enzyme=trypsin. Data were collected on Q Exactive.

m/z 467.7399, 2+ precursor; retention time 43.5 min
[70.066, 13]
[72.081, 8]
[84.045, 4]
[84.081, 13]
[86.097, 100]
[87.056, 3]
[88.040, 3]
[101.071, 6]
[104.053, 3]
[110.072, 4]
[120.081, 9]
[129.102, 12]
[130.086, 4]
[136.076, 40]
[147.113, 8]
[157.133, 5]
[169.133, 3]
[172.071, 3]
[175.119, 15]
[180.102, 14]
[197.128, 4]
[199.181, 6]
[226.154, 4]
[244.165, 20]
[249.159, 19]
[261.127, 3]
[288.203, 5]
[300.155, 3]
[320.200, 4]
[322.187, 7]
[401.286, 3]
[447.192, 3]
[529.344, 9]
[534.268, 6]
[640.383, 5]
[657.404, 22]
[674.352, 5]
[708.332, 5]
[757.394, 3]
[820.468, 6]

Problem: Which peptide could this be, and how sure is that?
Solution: IM(+15.99)ADLMPK
Estimated probability: 99%

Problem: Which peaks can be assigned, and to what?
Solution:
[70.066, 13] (immonium P)
[72.081, 8] (none)
[84.045, 4] (none)
[84.081, 13] (immonium K-NH3)
[86.097, 100] (immonium L/I)
[87.056, 3] (none)
[88.040, 3] (immonium D)
[101.071, 6] (none)
[104.053, 3] (immonium M)
[110.072, 4] (none)
[120.081, 9] (none)
[129.102, 12] (y1-H2O)
[130.086, 4] (y1-NH3)
[136.076, 40] (none)
[147.113, 8] (y1)
[157.133, 5] (none)
[169.133, 3] (none)
[172.071, 3] (none)
[175.119, 15] (none)
[180.102, 14] (none)
[197.128, 4] (b2-CH4SO)
[199.181, 6] (none)
[226.154, 4] (y2-H2O)
[244.165, 20] (y2)
[249.159, 19] (none)
[261.127, 3] (b2)
[288.203, 5] (none)
[300.155, 3] (int. ADL)
[320.200, 4] (none)
[322.187, 7] (none)
[401.286, 3] (none)
[447.192, 3] (b4)
[529.344, 9] (none)
[534.268, 6] (none)
[640.383, 5] (none)
[657.404, 22] (none)
[674.352, 5] (y6)
[708.332, 5] (none)
[757.394, 3] (y7-CH4SO)
[820.468, 6] (none)
Likely interfering peptide: LYQQILR/2 at m/z 467.28, with 175.119 y1, 288.203 y2, 401.286 y3, 529.344 y4, 657.404 y5, 820.468 y6